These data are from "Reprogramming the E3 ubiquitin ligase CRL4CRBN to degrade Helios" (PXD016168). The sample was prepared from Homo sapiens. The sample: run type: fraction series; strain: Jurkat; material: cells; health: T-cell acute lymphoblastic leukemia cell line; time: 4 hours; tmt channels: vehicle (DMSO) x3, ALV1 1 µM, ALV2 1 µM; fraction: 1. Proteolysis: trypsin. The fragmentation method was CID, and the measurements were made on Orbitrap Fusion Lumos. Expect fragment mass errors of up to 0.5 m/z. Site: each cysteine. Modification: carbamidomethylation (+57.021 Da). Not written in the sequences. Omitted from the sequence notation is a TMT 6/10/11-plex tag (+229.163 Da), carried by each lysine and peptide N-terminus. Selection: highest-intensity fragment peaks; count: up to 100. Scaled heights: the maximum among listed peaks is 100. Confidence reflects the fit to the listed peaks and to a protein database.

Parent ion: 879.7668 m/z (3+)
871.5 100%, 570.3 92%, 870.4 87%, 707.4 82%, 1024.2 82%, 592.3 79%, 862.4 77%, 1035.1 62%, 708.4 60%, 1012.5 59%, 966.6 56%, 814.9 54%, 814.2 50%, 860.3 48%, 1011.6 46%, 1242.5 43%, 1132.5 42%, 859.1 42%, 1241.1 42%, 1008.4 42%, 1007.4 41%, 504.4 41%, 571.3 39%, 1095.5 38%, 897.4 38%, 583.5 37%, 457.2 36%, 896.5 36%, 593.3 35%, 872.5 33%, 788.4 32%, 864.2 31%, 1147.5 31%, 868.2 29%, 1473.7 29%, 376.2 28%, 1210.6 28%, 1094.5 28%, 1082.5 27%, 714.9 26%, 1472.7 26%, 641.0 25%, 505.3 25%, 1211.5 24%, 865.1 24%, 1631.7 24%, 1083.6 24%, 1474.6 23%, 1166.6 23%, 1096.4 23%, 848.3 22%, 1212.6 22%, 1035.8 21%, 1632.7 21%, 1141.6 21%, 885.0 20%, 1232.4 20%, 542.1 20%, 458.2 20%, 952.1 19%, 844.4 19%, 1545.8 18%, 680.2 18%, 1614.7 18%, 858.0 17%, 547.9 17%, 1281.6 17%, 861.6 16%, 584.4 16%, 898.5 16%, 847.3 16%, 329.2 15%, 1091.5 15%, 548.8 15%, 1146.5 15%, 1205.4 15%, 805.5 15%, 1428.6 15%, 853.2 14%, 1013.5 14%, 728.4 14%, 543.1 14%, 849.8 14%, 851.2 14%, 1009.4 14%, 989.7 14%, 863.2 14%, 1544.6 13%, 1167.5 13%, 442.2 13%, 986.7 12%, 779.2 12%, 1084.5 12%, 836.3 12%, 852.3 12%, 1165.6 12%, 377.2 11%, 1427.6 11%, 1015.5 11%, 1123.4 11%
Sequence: VQLPNDDAQFDASHYDSEK
Reliability: almost certain
Mods: only the fixed ones; Molecular formula: C109[13C]8H175N27[15N]2O40; Precursor mass error: +1.0 ppm; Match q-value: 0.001; From protein: Histone-binding protein RBBP4 (RBBP4, Q09028); Protein positions: 84-102; Protein's organism: Homo sapiens; Observed mass: 2636.279 Da; Order not fixed by the main ion series: P4-D6
Ions assigned:
y1: 376.2
y2: 505.3
y3: 592.3
y4: 707.4
y5: 870.4
y6: 1007.4
y6(2+): 504.4
y7: 1094.5
y7(2+): 547.9
y8: 1165.6
y8(2+): 583.5
y9(2+): 641.0
y10: 1427.6
y12(2+): 814.2
y13(2+): 871.5
y17(2+): 1091.5
b1: 329.2
b2: 457.2
b3: 570.3
b6: 896.5
b7: 1011.6
b8: 1082.5
b9: 1210.6
b11: 1472.7
b3 13C: 571.3
y3 13C: 593.3
b8 13C: 1083.6
b9 13C: 1211.5
b11 13C: 1473.7